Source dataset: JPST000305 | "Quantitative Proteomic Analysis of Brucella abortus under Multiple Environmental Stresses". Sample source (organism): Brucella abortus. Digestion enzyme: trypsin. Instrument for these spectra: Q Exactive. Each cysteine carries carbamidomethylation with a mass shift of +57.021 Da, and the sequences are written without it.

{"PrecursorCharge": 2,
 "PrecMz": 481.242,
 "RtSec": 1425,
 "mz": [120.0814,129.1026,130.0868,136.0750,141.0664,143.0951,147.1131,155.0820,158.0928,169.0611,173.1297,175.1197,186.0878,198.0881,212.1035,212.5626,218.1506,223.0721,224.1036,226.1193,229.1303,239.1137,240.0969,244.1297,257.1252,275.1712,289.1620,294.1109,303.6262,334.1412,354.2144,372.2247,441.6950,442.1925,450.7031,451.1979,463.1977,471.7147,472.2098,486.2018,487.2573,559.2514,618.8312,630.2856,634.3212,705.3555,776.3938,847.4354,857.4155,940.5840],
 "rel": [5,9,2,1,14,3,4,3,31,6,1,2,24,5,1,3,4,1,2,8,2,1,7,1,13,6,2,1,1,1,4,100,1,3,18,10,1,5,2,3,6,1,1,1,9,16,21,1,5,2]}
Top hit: NAAAFDPGAK (prob. 99%)
Chemical formula: C42H64N12O14; Calculated mass: 960.4665 Da; Bonds covered: 9 of 9; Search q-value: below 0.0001; From protein: Cyclic beta 1-2 glucan synthetase (BruAb1_0108, Q57FR0); Protein positions: 1771-1780; Precursor neutral mass: 960.469 Da; Order not shown by the fragments: none
Peak identities:
372.22	y4
158.09	a2
186.09	b2
776.39	y8
705.36	y7
257.13	b3
129.10	y1-H2O
634.32	y6
226.12	int PGA
240.10	b3-NH3
487.26	y5
275.17	y3
169.06	b2-NH3
120.08	Imm-F
354.21	y4-H2O
218.15	y2
147.11	y1
155.08	int PG
229.13	a3
130.09	y1-NH3
334.14	int AFD
239.11	b3-H2O
244.13	y5++
847.44	y9